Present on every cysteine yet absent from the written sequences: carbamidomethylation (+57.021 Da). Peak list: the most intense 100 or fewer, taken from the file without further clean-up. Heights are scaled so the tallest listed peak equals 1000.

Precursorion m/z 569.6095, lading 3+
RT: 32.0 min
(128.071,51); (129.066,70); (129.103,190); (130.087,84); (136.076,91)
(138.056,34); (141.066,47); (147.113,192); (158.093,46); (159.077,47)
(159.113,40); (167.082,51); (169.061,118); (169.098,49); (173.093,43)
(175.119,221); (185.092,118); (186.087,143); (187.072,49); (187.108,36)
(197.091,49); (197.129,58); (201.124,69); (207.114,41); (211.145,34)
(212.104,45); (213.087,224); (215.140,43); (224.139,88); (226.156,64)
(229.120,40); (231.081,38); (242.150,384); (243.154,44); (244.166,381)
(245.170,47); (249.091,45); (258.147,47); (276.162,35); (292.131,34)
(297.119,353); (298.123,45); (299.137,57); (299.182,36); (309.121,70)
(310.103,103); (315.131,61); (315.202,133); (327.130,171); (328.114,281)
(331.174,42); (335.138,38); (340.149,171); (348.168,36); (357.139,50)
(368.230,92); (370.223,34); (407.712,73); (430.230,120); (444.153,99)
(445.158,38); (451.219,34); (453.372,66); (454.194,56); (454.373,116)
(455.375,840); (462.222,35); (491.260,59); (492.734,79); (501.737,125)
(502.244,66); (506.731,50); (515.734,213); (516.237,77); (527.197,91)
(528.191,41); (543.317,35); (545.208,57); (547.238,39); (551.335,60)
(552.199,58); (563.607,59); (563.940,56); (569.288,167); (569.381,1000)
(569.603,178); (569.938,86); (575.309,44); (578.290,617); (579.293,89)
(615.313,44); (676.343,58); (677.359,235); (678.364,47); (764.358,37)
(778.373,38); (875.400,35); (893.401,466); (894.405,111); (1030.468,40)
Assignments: 175.119: y1+ +R, 491.260: y4+ +NTT, 578.290: y5+ +S, 677.359: y6+ +V, 407.712: y7++ +H, 615.313: b5+, 778.373: b6+ +Y, 893.401: b7+ +D, 1030.468: b8+ +H, 515.734: b8++, 158.093: y1-NH3+, 506.731: b8-H2O++, 215.140: a2+, 563.607: precursor-H2O+++, 136.076: immonium Y, 516.237: b8++ 13C, 563.940: precursor-H2O+++ 13C, 579.293: y5+ 13C, 678.364: y6+ 13C, 894.405: b7+ 13C
Possible identities:
  EIRSEYDHVSNTTR [very high, 99%]
Modifications: none | Formula: C70H111N23O27 | Calculated mass: 1705.8020 Da | Precursor mass error: +2.7 ppm | Cleavages seen: 7 of 13

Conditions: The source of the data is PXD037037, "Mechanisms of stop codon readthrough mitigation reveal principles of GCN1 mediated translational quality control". The study covers Caenorhabditis elegans and Homo sapiens. Digestion protease: trypsin. Precursors were fragmented using HCD; instrument: Q Exactive HF.